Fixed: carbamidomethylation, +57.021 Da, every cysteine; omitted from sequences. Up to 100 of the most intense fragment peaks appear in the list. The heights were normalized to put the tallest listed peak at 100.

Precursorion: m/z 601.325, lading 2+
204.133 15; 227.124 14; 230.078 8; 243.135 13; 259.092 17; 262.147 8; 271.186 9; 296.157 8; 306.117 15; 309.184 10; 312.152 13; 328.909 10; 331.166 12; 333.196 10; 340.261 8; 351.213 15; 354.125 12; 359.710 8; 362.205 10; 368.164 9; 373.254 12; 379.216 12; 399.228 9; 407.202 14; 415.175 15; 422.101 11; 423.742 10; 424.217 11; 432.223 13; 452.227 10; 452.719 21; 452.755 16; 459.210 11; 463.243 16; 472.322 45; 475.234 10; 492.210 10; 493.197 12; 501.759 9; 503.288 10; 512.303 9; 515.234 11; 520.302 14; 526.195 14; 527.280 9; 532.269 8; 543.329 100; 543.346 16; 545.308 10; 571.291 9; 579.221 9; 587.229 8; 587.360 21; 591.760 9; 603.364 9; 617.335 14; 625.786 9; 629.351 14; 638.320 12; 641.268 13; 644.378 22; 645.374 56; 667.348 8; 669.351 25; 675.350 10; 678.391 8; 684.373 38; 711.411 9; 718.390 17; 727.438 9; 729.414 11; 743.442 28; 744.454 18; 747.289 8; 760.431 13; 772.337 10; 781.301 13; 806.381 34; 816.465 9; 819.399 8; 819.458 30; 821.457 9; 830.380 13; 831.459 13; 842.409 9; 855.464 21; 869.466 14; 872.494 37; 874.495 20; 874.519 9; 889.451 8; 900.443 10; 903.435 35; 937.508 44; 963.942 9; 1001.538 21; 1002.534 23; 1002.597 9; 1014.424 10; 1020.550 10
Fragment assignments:
312.152 → b3-H2O
333.196 → y2
459.210 → b4
543.329 → y4
644.378 → y5
743.442 → y6
855.464 → y7-NH3
869.466 → b8
872.494 → y7
1001.538 → y8
1002.534 → y8 M+1
Candidate peptides:
1) SLEEVTPIWK	99%
PTMs: none | Monoisotopic mass: 1200.6390 Da | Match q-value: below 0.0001 | Protein match: Actin-interacting protein 3 homolog (fat1, O13735) | Residues: 1074-1083 | Species: Schizosaccharomyces pombe | Observed mass: 1200.635 Da

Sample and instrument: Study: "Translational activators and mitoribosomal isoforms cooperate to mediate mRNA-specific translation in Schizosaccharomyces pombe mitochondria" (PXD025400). The sample derives from Schizosaccharomyces pombe 927. Anti-cMyc immunoprecipitation from mitochondria (Mg2+), short SDS-PAGE migration, Coomassie staining, in-gel trypsin digestion; nanoElute C18 Aurora column 100 min gradient, timsTOF Pro PASEF DDA, m/z 100-1700. Conditions of this sample: material: mitochondria; extract: anti-cMyc immunoprecipitate. Digest: trypsin. Instrument | timsTOF Pro.